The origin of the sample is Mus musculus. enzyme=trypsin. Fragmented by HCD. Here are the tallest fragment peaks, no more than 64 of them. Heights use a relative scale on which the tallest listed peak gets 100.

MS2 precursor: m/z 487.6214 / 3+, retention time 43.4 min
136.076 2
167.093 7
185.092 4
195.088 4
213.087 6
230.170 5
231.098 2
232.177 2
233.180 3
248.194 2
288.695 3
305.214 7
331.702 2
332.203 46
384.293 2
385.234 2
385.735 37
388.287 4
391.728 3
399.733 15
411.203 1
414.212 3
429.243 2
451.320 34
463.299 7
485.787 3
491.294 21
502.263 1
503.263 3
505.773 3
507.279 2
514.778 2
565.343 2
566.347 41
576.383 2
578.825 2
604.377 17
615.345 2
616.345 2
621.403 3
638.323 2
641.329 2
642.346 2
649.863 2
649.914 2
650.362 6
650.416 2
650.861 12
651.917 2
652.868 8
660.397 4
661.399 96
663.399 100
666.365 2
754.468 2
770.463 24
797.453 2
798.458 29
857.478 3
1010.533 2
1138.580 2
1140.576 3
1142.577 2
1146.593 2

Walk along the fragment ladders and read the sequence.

The precursor's neutral mass is 1459.842 Da, given m/z 487.6214 and charge 3+.

y series from the C-terminal end, starting value H2O + H+ (19.018):
y1 451.320: +432.302 = K(+304.21)
y2 566.347: +115.027 = D
y3 663.399: +97.052 = P
y5 857.478: +194.079 = perhaps G + H (order unknown)
Difference between MH+ and the last y ion: 603.37 = perhaps L/I + W, after taking off the terminal +304.21 (order unknown)

b ions, from the N-terminus, starting at a proton (1.007):
b1 491.294: +490.287 = W with the terminal +304.21
b2 604.377: +113.083 = L/I
b3 661.399: +57.022 = G
b4 798.458: +137.059 = H
b6 1010.533: +212.075 = perhaps D + P (order unknown)
Whole peptide (MH+, less water) minus the last b ion: 432.31 = K(+304.21)

Peptide match [TMTpro]-WLGHPDK[TMTpro]; calc. mass 1459.843 Da. The steps do not tell L from I, so the letters chosen there are not shown by the ladders.

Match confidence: 99%
Fragment annotation: 663.399: y3, 661.399: b3, 332.203: y3^2, 566.347: y2, 451.320: y1, 798.458: b4, 770.463: a4, 491.294: b1, 604.377: b2, 399.733: b4^2, 305.214: whole tag, 167.093: internal GH-CO, 463.299: a1, 213.087: internal PD, 185.092: internal PD-CO, 195.088: internal GH, 485.787: y6^2, 391.728: y4-H2O^2, 505.773: b6^2, 857.478: y5, 576.383: a2, 1010.533: b6, 429.243: y5^2